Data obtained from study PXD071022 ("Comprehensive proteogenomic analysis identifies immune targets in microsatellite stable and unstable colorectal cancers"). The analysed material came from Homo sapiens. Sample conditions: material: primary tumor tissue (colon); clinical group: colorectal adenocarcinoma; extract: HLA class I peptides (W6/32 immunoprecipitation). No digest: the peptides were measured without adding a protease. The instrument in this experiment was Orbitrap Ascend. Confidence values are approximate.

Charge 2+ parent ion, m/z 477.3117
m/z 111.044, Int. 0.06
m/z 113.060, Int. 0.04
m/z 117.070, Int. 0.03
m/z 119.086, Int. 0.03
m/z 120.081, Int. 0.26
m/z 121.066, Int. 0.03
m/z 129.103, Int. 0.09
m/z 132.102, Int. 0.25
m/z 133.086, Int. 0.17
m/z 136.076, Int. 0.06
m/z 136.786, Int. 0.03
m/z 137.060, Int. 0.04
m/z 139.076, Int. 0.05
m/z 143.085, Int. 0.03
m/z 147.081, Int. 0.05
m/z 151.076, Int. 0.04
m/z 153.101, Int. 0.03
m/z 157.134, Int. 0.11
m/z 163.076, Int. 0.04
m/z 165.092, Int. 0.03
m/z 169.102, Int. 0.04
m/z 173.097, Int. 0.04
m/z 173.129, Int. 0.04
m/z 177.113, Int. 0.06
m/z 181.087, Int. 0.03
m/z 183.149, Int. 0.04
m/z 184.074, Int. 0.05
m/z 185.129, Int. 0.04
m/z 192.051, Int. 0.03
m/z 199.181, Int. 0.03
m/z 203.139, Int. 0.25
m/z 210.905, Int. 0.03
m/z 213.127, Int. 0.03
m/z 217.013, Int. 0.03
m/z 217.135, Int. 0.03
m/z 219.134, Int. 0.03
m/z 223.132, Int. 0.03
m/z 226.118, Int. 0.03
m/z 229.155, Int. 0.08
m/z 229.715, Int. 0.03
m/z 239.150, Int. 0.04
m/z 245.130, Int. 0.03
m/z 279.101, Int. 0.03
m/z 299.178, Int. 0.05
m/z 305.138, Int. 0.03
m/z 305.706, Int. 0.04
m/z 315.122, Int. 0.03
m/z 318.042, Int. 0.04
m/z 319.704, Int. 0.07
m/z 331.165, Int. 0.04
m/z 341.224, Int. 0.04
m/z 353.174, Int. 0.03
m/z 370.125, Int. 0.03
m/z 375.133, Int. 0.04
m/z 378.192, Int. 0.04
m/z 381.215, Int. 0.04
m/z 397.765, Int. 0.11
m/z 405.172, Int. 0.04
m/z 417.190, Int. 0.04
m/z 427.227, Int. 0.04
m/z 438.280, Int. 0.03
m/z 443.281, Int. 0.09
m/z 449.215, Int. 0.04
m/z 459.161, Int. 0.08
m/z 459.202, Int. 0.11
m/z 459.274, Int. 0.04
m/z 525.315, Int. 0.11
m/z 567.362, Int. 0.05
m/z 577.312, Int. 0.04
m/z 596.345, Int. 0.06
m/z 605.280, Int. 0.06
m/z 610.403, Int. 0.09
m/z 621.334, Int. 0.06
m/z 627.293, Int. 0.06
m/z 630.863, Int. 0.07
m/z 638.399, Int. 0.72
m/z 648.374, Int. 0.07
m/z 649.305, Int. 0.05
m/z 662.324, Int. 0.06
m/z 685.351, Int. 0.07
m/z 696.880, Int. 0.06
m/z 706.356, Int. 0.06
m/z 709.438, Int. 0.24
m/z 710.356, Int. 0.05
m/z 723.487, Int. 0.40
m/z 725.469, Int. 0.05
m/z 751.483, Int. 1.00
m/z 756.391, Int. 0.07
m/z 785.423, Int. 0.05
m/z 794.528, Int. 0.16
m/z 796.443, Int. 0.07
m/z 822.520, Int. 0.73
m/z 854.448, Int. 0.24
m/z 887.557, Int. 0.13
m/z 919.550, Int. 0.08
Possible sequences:
#1 APRSLLLAL - 60%
#2 ASRPLLLAL - 10%
#3 ALRPSLALL - 5%
Labelled peaks (top candidate):
ion	m/z
y1	132.102
y2	203.139
b5	525.315
b6	638.399
b6(2+)	319.704
b7	751.483
b8	822.520
y2-18	185.129
a6	610.403
a7	723.487
a8	794.528
internal PRSLL	567.362